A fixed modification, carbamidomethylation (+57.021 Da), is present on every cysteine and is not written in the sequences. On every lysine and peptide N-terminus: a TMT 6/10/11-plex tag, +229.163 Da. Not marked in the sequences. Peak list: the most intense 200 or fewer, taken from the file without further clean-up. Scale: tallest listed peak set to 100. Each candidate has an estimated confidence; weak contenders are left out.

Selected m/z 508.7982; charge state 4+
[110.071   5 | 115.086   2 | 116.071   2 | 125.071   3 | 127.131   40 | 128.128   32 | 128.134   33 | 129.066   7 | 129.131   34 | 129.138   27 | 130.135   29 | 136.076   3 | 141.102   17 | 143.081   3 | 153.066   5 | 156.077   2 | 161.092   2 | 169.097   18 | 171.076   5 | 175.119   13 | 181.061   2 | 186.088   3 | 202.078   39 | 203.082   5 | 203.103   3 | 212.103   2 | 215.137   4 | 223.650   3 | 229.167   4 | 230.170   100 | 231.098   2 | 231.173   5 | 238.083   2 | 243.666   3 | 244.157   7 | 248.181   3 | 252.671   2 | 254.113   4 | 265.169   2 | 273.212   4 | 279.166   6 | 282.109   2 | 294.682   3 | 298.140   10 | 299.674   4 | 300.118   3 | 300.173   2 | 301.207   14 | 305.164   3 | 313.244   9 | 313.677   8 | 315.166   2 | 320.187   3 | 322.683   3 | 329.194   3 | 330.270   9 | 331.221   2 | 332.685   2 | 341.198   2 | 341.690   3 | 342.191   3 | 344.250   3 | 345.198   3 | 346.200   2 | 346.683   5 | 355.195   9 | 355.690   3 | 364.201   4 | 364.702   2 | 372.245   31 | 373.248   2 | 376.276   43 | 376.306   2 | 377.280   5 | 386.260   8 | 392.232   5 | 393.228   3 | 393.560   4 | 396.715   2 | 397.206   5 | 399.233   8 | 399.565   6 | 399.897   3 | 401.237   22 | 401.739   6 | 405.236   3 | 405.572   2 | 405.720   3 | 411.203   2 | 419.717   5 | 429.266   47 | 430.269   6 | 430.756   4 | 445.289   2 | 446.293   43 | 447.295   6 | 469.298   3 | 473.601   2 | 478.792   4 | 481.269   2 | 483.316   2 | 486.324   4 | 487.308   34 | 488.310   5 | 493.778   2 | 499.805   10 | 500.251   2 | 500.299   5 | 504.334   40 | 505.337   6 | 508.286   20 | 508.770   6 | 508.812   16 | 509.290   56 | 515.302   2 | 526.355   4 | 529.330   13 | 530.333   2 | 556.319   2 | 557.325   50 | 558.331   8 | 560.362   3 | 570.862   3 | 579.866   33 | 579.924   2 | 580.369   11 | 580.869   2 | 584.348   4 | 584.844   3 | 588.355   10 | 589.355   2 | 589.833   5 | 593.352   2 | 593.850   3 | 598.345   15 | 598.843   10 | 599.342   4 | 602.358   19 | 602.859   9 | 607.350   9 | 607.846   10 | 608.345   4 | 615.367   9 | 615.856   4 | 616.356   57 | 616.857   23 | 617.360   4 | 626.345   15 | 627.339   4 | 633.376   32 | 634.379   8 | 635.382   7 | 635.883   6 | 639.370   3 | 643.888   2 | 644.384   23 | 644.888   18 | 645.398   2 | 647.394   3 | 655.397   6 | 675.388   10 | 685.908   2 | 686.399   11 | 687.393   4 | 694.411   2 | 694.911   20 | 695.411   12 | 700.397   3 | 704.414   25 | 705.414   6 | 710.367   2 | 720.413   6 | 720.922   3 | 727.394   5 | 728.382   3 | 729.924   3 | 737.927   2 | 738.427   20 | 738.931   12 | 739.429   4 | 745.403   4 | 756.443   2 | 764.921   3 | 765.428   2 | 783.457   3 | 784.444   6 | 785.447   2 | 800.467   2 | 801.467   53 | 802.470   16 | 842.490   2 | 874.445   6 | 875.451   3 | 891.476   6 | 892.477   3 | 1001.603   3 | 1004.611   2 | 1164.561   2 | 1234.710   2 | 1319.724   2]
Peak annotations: 376.28 = y1 +K, 504.33 = y2 +Q, 252.67 = y2^2+, 633.38 = y3 +E, 704.41 = y4 +A, 801.47 = y5 +P, 401.24 = y5^2+, 579.87 = y6^2+ +K, 644.38 = y7^2+ +E, 694.91 = y8^2+ +T, 738.43 = y9^2+ +S, 301.21 = b1 +A, 372.25 = b2 +A, 429.27 = b3 +G, 557.33 = b4 +Q, 745.40 = b6 +ST, 874.45 = b7 +E, 616.36 = b8^2+ +K, 700.40 = b10^2+ +PA, 764.92 = b11^2+ +E, 486.32 = y2-H2O, 487.31 = y2-NH3, 244.16 = y2-NH3^2+, 615.37 = y3-H2O, 686.40 = y4-H2O, 687.39 = y4-NH3, 783.46 = y5-H2O, 784.44 = y5-NH3, 392.23 = y5-H2O^2+, 570.86 = y6-H2O^2+, 685.91 = y8-H2O^2+, 626.35 = b5-H2O, 727.39 = b6-H2O, 728.38 = b6-NH3, 607.35 = b8-H2O^2+, 607.85 = b8-NH3^2+, 273.21 = a1, 344.25 = a2, 529.33 = a4, 129.07 = internal AG, 141.10 = internal PA-CO, 169.10 = internal PA, 186.09 = internal GQ, 203.10 = internal TE-CO, 231.10 = internal TE, 298.14 = internal PAE, 526.36 = internal KPA, 588.36 = internal TEK, 655.40 = internal EKPA, 675.39 = internal STEK, 230.17 = intact tag, 127.13 = tag reporter, 128.13 = tag reporter, 128.13 = tag reporter, 129.13 = tag reporter, 129.14 = tag reporter, 130.14 = tag reporter, 231.17 = intact tag isotope, 373.25 = b2 isotope, 377.28 = y1 isotope, 401.74 = y5^2+ isotope, 430.27 = b3 isotope, 488.31 = y2-NH3 isotope, 505.34 = y2 isotope, 530.33 = a4 isotope, 558.33 = b4 isotope, 580.37 = y6^2+ isotope, 580.87 = y6^2+ 2nd isotope, 589.36 = internal TEK isotope, 608.35 = b8-NH3^2+ isotope, 616.86 = b8^2+ isotope, 617.36 = b8^2+ 2nd isotope, 634.38 = y3 isotope, 635.38 = y3 2nd isotope, 644.89 = y7^2+ isotope, 695.41 = y8^2+ isotope, 705.41 = y4 isotope, 738.93 = y9^2+ isotope, 739.43 = y9^2+ 2nd isotope, 765.43 = b11^2+ isotope, 785.45 = y5-NH3 isotope, 802.47 = y5 isotope, 875.45 = b7 isotope
What it could be: {"AAGQSTEKPAEQK": "confident"}
Calculated monoisotopic mass: 2031.1569 Da; Precursor error: +3.3 ppm; Explained intensity: 67%; Bond coverage: 12 of 12; Observed mass: 2031.164 Da; Stretches of unproven order: none

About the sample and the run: Sample organism: Chryseobacterium sp. P567. Sample conditions: strain: WX1; material: cells; time: 24 h; medium: doxycycline degradation medium. The proteins had been digested by trypsin. Instrument used: Orbitrap Exploris 480. Fragmentation used: HCD.